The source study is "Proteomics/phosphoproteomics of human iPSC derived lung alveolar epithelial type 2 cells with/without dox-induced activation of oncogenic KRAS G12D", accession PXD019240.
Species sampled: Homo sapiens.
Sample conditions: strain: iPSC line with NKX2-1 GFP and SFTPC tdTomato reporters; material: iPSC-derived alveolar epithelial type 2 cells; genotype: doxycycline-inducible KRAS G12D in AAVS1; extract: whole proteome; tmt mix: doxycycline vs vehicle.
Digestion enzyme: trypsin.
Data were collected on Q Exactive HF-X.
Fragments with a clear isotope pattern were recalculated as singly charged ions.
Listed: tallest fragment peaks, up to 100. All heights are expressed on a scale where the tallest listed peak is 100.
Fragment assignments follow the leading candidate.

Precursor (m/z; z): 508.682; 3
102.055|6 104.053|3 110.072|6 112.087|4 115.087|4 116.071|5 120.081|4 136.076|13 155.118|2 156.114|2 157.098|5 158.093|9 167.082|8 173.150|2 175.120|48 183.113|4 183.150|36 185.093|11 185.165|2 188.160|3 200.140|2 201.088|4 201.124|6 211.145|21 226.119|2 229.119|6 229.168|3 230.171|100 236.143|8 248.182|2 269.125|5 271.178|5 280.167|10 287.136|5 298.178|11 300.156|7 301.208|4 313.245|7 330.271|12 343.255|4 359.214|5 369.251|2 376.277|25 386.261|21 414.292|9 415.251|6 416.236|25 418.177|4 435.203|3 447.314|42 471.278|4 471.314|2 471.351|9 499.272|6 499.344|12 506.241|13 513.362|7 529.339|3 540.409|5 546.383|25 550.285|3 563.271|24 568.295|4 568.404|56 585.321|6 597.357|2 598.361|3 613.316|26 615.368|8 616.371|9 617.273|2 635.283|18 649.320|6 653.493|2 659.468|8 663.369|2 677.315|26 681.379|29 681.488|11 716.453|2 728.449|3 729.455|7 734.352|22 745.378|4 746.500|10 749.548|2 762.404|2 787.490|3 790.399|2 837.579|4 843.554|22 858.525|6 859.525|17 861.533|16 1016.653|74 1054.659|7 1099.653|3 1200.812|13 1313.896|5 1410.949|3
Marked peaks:
- y1 +K[+229.1629], 376.277
- y2 +A, 447.314
- y3 +V, 546.383
- y4 +L, 659.468
- y5 +S, 746.500
- y6 +P, 843.554
- y7 +K[+229.1629], 1200.812
- y8 +L, 1313.896
- y9 +P, 1410.949
- b2 +LP, 211.145
- b4 +LK[+229.1629], 681.488
- a2, 183.150
- a4, 653.493
- int(PSL-H2O), 280.167
- int(PSL), 298.178
- int(PLK[+229.1629]), 568.404
- whole tag, 230.171
Possible sequences: {"LPLK[+229.1629]PSLVAK[+229.1629]": "99%"}
Chemical formula: C67[13C]8H132N14[15N]2O16
Calculated monoisotopic mass: 1523.0216 Da
Matched intensity: 36%
Backbone bonds with an ion: 9 of 9
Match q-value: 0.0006
Protein match: Phosphatidylinositol 4-phosphate 3-kinase C2 domain-containing subunit alpha (PIK3C2A, O00443)
Taxon: Homo sapiens
Observed mass: 1523.024 Da